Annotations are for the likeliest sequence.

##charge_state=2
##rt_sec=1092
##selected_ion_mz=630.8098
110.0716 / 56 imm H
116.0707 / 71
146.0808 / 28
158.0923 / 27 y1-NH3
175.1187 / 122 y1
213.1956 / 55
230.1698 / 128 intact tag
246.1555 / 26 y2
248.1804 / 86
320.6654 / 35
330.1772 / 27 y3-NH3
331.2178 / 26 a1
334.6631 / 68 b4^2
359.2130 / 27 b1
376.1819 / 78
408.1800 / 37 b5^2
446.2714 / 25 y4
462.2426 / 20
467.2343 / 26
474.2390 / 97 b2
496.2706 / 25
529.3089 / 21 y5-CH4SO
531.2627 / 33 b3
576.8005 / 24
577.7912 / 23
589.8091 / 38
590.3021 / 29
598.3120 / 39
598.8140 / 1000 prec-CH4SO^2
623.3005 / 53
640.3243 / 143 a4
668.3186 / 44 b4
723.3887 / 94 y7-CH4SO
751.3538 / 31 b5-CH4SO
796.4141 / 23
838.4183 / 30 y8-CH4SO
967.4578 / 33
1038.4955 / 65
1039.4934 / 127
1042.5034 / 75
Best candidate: (+229.16)-EDGHM(+15.99)VTAR
Estimated confidence: 99%
PTMs: a TMT 6/10/11-plex tag on the N-terminus and oxidation on M5; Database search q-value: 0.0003; Species: Equus caballus

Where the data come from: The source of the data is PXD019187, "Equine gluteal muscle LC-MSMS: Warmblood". The sample was prepared from Equus caballus. Experimental condition: strain: Warmblood; material: gluteus medius muscle; mixed groups: myofibrillar myopathy and control horses in one TMT10 set; extract: RIPA buffer protein extract, tryptic peptides. Digestion protease: trypsin. The instrument in this experiment was Q Exactive HF.